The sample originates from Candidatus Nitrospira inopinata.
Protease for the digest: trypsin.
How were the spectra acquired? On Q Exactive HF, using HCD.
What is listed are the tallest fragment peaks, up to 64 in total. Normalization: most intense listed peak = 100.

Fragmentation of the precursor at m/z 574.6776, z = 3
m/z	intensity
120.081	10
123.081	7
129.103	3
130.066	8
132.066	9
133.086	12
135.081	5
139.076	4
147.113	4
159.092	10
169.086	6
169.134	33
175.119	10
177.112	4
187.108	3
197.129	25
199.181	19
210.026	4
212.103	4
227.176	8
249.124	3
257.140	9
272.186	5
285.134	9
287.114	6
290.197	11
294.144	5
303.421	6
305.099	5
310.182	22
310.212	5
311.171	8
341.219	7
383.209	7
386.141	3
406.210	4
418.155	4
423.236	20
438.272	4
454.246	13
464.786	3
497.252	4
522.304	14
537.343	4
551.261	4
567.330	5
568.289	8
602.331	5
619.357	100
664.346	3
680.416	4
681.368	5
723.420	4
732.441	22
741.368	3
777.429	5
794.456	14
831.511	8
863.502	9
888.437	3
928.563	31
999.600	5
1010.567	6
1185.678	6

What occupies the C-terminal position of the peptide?
Arginine [R].

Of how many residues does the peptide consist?
15 residues.

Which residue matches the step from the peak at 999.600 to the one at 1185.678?
Gap of 186.078 observed, consistent with residue mass 186.079 for tryptophan (W).

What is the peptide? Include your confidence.
1. LINPVWAPVLPVFTR - 99%

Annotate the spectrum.
y1	175.12
y3	423.24
y4	522.30
y5	619.36
y5++	310.18
y6	732.44
y7	831.51
y8	928.56
y8++	464.79
y9	999.60
y10	1185.68
b2	227.18
b3	341.22
b4	438.27
b5	537.34
b6	723.42
b7	794.46
y3-NH3	406.21
y5-NH3	602.33
b7-NH3	777.43
a2	199.18
int. PV-CO	169.13
int. PV	197.13
int. NP	212.10
int. FT	249.12
int. PVL	310.21
int. NPV	311.17
int. PVW	383.21
int. PVWA	454.25
int. NPVW	497.25
immonium F	120.08
immonium W	159.09

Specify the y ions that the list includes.
y1, y3, y4, y5, y6, y7, y8, y9 and y10.

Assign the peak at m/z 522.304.
The ion at m/z 522.304 is y4, corresponding to the last 4 residues (VFTR), charge 1+.